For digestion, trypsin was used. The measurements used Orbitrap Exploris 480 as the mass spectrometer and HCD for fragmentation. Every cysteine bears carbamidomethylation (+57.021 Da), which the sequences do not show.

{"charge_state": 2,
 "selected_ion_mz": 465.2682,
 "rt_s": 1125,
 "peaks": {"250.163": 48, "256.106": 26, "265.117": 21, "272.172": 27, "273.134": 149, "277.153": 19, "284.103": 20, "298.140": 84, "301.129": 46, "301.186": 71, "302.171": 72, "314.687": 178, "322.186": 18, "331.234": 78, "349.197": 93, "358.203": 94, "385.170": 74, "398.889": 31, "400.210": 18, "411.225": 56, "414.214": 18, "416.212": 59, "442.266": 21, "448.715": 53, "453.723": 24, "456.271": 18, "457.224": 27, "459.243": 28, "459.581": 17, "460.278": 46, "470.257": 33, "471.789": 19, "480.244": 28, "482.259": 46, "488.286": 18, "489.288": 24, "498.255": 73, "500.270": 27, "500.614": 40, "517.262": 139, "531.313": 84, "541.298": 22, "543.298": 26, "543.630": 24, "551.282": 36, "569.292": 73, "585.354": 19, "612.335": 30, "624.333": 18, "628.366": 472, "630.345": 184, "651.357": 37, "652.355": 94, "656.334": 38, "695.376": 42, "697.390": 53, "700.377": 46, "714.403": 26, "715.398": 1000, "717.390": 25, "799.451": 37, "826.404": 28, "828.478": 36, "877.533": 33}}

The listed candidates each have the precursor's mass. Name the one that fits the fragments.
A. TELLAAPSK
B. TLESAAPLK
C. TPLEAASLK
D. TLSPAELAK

Selected: D, TLSPAELAK.

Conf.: 99%
Peak identities:
331.23 → y3 +LAK
460.28 → y4 +E
531.31 → y5 +A
628.37 → y6 +P
314.69 → y6++
715.40 → y7 +S
358.20 → y7++
828.48 → y8 +L
302.17 → b3 +TLS
470.26 → b5 +PA
442.27 → y4-H2O
697.39 → y7-H2O
349.20 → y7-H2O++
298.14 → internal PAE
385.17 → internal SPAE
411.23 → internal PAEL
482.26 → internal PAELA